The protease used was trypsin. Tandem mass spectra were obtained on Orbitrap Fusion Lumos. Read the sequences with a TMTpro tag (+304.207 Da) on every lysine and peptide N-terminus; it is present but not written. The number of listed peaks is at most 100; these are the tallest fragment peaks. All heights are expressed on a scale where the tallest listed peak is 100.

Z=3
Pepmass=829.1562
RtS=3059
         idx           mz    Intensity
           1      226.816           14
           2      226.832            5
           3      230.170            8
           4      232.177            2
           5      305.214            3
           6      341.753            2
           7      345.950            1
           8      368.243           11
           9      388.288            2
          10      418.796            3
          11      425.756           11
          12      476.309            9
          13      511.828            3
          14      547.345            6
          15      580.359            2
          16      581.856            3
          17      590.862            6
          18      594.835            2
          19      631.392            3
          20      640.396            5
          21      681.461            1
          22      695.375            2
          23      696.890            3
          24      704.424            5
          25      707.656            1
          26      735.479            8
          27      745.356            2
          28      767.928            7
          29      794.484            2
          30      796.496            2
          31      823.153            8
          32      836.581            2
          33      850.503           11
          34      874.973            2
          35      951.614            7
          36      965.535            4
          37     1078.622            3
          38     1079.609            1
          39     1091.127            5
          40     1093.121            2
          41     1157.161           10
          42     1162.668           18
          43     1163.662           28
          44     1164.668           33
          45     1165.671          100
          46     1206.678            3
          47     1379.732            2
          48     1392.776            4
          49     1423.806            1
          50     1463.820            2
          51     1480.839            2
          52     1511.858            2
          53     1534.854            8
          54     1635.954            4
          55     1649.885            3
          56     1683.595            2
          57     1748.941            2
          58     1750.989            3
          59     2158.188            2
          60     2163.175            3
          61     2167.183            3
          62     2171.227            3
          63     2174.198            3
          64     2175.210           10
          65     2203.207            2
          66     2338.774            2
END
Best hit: KVDAASVQLDDKQR
Match confidence: 0.99
Modifications: only the fixed ones
Chemical formula: C89[13C]21H188N24[15N]6O33
Intensity explained: 36%
Bonds covered: 11 of 13
Precursor neutral mass: 2484.447 Da
Order not fixed by the main ion series: K12-R14
Annotated peaks: y(3)++ (368.24), y(4)++ (425.76), y(4) (850.50), b(3)++ (476.31), y(11) (1534.85), precursor-H2O+++ (823.15), y(3) (735.48), b(3) (951.61), y(11)++ (767.93), b(6)++ (590.86), b(5)++ (547.35), b(7)++ (640.40), b(8)++ (704.42), y(9) (1392.78), y(5) (965.54), b(10) (1635.95), b(11) (1750.99), intact tag (305.21), b(6)-H2O++ (581.86), y(6) (1078.62), b(7)-H2O++ (631.39), y(7) (1206.68), y(12) (1649.89), b(4)++ (511.83), y(9)++ (696.89), b(2)++ (418.80), y(10) (1463.82), y(13)++ (874.97), y(13) (1748.94), b(2) (836.58), y(7)-H2O++ (594.84)